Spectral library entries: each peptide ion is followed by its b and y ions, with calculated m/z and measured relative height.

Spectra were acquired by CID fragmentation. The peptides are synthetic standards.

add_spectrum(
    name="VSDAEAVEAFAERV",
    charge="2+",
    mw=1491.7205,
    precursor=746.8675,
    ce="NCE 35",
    mzs=[274.187, 373.172, 403.230, 411.211, 474.267, 502.214, 560.785, 573.251, 596.304, 621.336, 653.817, 672.320, 688.328, 692.373, 697.333, 801.362, 821.415, 872.400, 920.484, 991.521, 1019.468, 1090.505, 1120.563, 1191.600, 1219.548],
    intensities=[3.8, 3.8, 11.5, 1.9, 28.9, 7.7, 1.9, 19.2, 3.8, 30.8, 7.7, 25.0, 100.0, 30.8, 17.3, 13.5, 44.2, 17.3, 25.0, 19.2, 17.3, 7.7, 7.7, 1.9, 5.8],
    ion=["y2", "b4", "y3", "y7++", "y4", "b5", "y10++", "b6", "y11++", "y5", "y12++", "b7", "b13++", "y6", "y13++", "b8", "y7", "b9", "y8", "y9", "b10", "b11", "y10", "y11", "b12"]
)

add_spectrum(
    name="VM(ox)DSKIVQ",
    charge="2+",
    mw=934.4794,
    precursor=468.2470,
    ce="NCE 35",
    mzs=[147.076, 246.145, 247.111, 345.678, 359.229, 362.138, 395.212, 418.713, 449.170, 487.324, 574.356, 577.265, 689.383, 690.349, 789.417, 836.418],
    intensities=[19.2, 19.2, 14.9, 2.1, 4.3, 14.9, 23.4, 68.1, 8.5, 2.1, 10.6, 23.4, 100.0, 42.6, 78.7, 10.6],
    ion=["y1", "y2", "b2", "b6++", "y3", "b3", "b7++", "y7++", "b4", "y4", "y5", "b5", "y6", "b6", "b7", "y7"]
)

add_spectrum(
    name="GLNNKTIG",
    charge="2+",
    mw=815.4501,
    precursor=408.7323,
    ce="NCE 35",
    mzs=[171.113, 189.123, 285.156, 290.171, 314.674, 323.680, 371.216, 380.222, 399.199, 418.266, 527.294, 532.309, 628.341, 646.352, 741.425],
    intensities=[13.8, 14.9, 3.4, 2.3, 4.6, 16.1, 100.0, 3.4, 29.9, 3.4, 10.3, 11.5, 37.9, 52.9, 6.9],
    ion=["b2", "y2", "b3", "y3", "b6++", "y6++", "b7++", "y7++", "b4", "y4", "b5", "y5", "b6", "y6", "b7"]
)

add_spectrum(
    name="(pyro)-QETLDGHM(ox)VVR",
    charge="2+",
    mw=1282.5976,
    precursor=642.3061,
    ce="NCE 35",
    mzs=[241.082, 274.187, 329.179, 342.130, 357.689, 373.256, 382.664, 415.203, 455.214, 456.182, 471.745, 505.716, 520.291, 522.269, 555.250, 570.241, 586.790, 627.262, 657.350, 714.372, 764.321, 829.398, 911.356, 942.483, 1010.425, 1043.530, 1109.493],
    intensities=[4.0, 27.0, 11.0, 34.0, 32.0, 33.0, 2.0, 35.0, 18.0, 50.0, 24.0, 23.0, 53.0, 44.0, 2.0, 12.0, 7.0, 12.0, 24.0, 100.0, 46.0, 84.0, 23.0, 5.0, 26.0, 1.0, 34.0],
    ion=["b2", "y2", "y5++", "b3", "y6++", "y3", "b7++", "y7++", "b4", "b8++", "y8++", "b9++", "y4", "y9++", "b10++", "b5", "y10++", "b6", "y5", "y6", "b7", "y7", "b8", "y8", "b9", "y9", "b10"]
)

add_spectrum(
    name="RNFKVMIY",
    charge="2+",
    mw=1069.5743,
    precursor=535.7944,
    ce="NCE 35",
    mzs=[182.081, 271.151, 295.165, 323.195, 388.715, 418.220, 426.206, 445.257, 546.315, 645.383, 776.424, 889.508],
    intensities=[4.8, 4.8, 17.7, 1.6, 14.5, 16.1, 3.2, 100.0, 25.8, 38.7, 40.3, 6.5],
    ion=["y1", "b2", "y2", "b5++", "b6++", "b3", "y3", "b7++", "b4", "b5", "b6", "b7"]
)

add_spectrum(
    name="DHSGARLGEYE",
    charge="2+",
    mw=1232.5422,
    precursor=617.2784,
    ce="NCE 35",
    mzs=[234.596, 253.093, 311.124, 340.125, 383.690, 397.147, 397.699, 419.209, 440.166, 462.220, 468.184, 497.188, 543.752, 559.765, 610.272, 624.285, 737.369, 766.373, 794.390, 837.410, 894.432, 923.433, 981.464, 1086.496],
    intensities=[7.0, 46.0, 13.0, 10.0, 2.0, 2.0, 1.0, 1.0, 1.0, 15.0, 3.0, 5.0, 92.0, 55.0, 10.0, 2.0, 7.0, 8.0, 2.0, 9.0, 59.0, 18.0, 100.0, 2.0],
    ion=["b5++", "b2", "y2", "b3", "y6++", "b4", "b8++", "y7++", "y3", "b9++", "b5", "y4", "b10++", "y10++", "y5", "b6", "b7", "y6", "b8", "y7", "y8", "b9", "y9", "b10"]
)

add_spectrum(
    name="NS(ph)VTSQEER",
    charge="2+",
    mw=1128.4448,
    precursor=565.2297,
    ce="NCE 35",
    mzs=[175.119, 281.135, 282.049, 304.162, 375.175, 381.117, 424.709, 433.204, 482.165, 508.208, 648.295, 697.255, 749.342, 826.298, 848.411, 955.340],
    intensities=[10.0, 1.0, 7.0, 12.0, 4.0, 6.0, 4.0, 25.0, 14.0, 76.0, 65.0, 5.0, 100.0, 9.0, 21.0, 4.0],
    ion=["y1", "y4++", "b2", "y2", "y6++", "b3", "y7++", "y3", "b4", "y8++", "y5", "b6", "y6", "b7", "y7", "b8"]
)

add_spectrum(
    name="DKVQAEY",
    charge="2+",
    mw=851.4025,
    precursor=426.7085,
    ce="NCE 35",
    mzs=[182.081, 244.129, 311.124, 336.172, 343.198, 382.161, 471.256, 510.219, 542.293, 609.288, 671.336],
    intensities=[56.0, 12.0, 8.0, 6.0, 7.0, 32.0, 42.0, 9.0, 14.0, 28.0, 100.0],
    ion=["y1", "b2", "y2", "b6++", "b3", "y3", "b4", "y4", "b5", "y5", "b6"]
)

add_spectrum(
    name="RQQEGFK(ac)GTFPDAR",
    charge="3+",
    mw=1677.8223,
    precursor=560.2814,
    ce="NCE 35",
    mzs=[175.119, 229.622, 246.156, 285.167, 303.156, 353.680, 361.183, 373.683, 382.190, 413.226, 458.236, 458.735, 467.243, 487.246, 537.770, 540.777, 542.268, 599.290, 605.304, 611.304, 633.809, 697.839, 706.352, 717.344, 746.358, 752.863, 763.373, 916.464, 933.479, 973.485, 1074.533, 1221.601],
    intensities=[2.0, 4.0, 44.0, 2.0, 4.0, 3.0, 2.0, 18.0, 5.0, 4.0, 95.0, 100.0, 15.0, 15.0, 39.0, 4.0, 13.0, 7.0, 26.0, 70.0, 2.0, 2.0, 9.0, 10.0, 31.0, 3.0, 79.0, 16.0, 5.0, 5.0, 3.0, 2.0],
    ion=["y1", "y4++", "y2", "b2", "y5++", "y6++", "y3", "b6++", "y7++", "b3", "y4", "b7++", "y8++", "b8++", "b9++", "y9++", "b4", "b5", "y5", "b10++", "y11++", "y12++", "y6", "b12++", "b6", "b13++", "y7", "b7", "y8", "b8", "b9", "b10"]
)

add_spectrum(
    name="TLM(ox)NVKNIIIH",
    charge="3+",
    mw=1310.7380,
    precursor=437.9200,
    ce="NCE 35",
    mzs=[156.077, 215.139, 269.161, 352.194, 369.237, 382.245, 409.215, 418.771, 465.758, 476.217, 495.329, 522.299, 549.310, 575.286, 578.842, 605.852, 609.372, 703.381],
    intensities=[8.0, 7.0, 2.0, 2.0, 3.0, 8.0, 3.0, 8.0, 2.0, 5.0, 2.0, 2.0, 100.0, 4.0, 2.0, 9.0, 6.0, 3.0],
    ion=["y1", "b2", "y2", "b6++", "y6++", "y3", "b7++", "y7++", "b8++", "b4", "y4", "b9++", "y9++", "b5", "b10++", "y10++", "y5", "b6"]
)

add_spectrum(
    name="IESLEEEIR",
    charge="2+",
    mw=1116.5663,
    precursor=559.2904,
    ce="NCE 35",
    mzs=[175.119, 243.134, 288.203, 330.166, 417.246, 438.227, 443.250, 502.748, 546.288, 572.293, 675.331, 701.335, 788.415, 830.378, 875.447, 943.462, 1004.490],
    intensities=[2.0, 28.0, 6.0, 7.0, 5.0, 3.0, 4.0, 2.0, 13.0, 3.0, 23.0, 2.0, 10.0, 4.0, 100.0, 4.0, 6.0],
    ion=["y1", "b2", "y2", "b3", "y3", "y7++", "b4", "y8++", "y4", "b5", "y5", "b6", "y6", "b7", "y7", "b8", "y8"]
)

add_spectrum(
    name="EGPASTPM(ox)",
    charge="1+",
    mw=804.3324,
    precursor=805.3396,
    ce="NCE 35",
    mzs=[263.106, 355.161, 364.154, 442.193, 451.186, 543.241, 619.276, 640.294, 676.297],
    intensities=[100.0, 5.7, 31.8, 2.3, 8.0, 87.5, 45.5, 5.7, 2.3],
    ion=["y2", "b4", "y3", "b5", "y4", "b6", "y6", "b7", "y7"]
)

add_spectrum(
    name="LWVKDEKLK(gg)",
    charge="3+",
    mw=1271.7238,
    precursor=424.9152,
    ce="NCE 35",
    mzs=[187.624, 261.156, 300.171, 316.192, 321.684, 374.240, 399.239, 437.753, 450.253, 487.287, 502.335, 506.795, 580.327, 631.377, 642.361, 746.404],
    intensities=[4.0, 3.0, 19.0, 1.0, 2.0, 3.0, 1.0, 5.0, 1.0, 100.0, 1.0, 2.0, 77.0, 1.0, 10.0, 4.0],
    ion=["y2++", "y1", "b2", "y4++", "b5++", "y2", "b3", "y6++", "b7++", "y7++", "y3", "b8++", "y8++", "y4", "b5", "y5"]
)